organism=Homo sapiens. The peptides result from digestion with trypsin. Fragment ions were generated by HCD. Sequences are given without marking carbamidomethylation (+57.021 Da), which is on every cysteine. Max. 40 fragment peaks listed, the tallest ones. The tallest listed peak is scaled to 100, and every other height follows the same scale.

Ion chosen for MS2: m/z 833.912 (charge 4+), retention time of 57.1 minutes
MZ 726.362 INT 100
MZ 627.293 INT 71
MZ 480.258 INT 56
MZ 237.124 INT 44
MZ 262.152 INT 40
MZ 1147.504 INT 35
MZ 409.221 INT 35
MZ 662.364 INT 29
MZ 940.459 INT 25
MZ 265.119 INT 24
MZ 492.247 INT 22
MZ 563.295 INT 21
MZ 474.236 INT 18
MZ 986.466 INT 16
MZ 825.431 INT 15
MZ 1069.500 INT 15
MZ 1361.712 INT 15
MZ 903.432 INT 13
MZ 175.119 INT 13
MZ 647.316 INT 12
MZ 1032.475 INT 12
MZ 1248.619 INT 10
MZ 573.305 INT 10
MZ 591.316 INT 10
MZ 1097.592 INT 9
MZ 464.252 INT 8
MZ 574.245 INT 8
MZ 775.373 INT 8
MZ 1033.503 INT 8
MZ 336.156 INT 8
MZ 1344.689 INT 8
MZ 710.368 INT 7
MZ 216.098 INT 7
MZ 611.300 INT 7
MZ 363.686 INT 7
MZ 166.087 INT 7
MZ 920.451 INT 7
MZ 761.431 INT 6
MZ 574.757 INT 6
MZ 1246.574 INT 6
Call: TYAGVVNSQLSQLPPHSIDQGAEDVVM[Oxidation]AFSR
Chance of being right: 0.99
Mods: oxidation on M27
Calculated mass: 3331.6143 Da
Matched intensity: 84%
Cleavages seen: 16 of 30
From protein: Beta-catenin-interacting protein 1 (CTNNBIP1, Q9NSA3)
Protein positions: 43-73
Protein's organism: Homo sapiens
Precursor neutral mass: 3331.619 Da
Annotation: {"175.119": "y1", "216.098": "int SQ", "237.124": "a2", "262.152": "y2", "265.119": "b2", "336.156": "b3", "363.686": "y6++", "409.221": "y3", "464.252": "a5", "474.236": "b5-H2O", "480.258": "y4", "492.247": "b5", "563.295": "y5-CH4SO", "573.305": "b6-H2O", "591.316": "b6", "627.293": "y5", "647.316": "int PPHSID", "662.364": "y6-CH4SO", "726.362": "y6", "761.431": "y7-CH4SO", "825.431": "y7", "920.451": "b9", "940.459": "y8", "986.466": "y18++", "1069.500": "y9", "1248.619": "b12", "1344.689": "b13-NH3", "1361.712": "b13"}